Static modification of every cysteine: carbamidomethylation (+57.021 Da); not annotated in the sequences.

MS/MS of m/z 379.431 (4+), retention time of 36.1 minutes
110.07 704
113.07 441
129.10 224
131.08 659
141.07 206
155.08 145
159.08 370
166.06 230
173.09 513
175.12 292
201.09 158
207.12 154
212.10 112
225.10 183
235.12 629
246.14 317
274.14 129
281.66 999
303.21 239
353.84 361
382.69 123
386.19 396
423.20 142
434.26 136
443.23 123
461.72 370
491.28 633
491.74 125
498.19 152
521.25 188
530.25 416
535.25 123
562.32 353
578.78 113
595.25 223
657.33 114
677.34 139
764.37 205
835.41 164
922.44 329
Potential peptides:
- GTAEPHSASDAGMKR, secure, 99%
Modifications: none | Calculated monoisotopic mass: 1513.6943 Da | Share of listed intensity explained: 84% | Bonds covered: 12 of 14 | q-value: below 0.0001 | Source protein: Lysophosphatidylserine lipase ABHD12 (Abhd12, Q99LR1) | Protein's organism: Mus musculus | Observed mass: 1513.695 Da | Order taken from the database: G1-T2, A3-E4
Explained peaks:
281.66 y5^2
110.07 Imm-H
131.08 a2
491.28 y4
235.12 internal-PH
173.09 internal-TA
530.25 y10^2
386.19 y11^3
461.72 y9^2
159.08 b2
353.84 y10^3
562.32 y5
922.44 y9
246.14 y4^2
175.12 y1
303.21 y2
595.25 internal-PHSASD
141.07 b2-H2O
764.37 y7
521.25 y10-H2O^2
225.10 internal-HS
835.41 y8
201.09 internal-AE
207.12 internal-PH-CO
155.08 internal-TA-H2O
677.34 y6
434.26 y3
382.69 y7^2
578.78 y11^2
212.10 b3-H2O

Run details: This one is from Mus musculus. The digesting enzyme was trypsin. Fragment spectra were generated by HCD and measured on Orbitrap Exploris 480.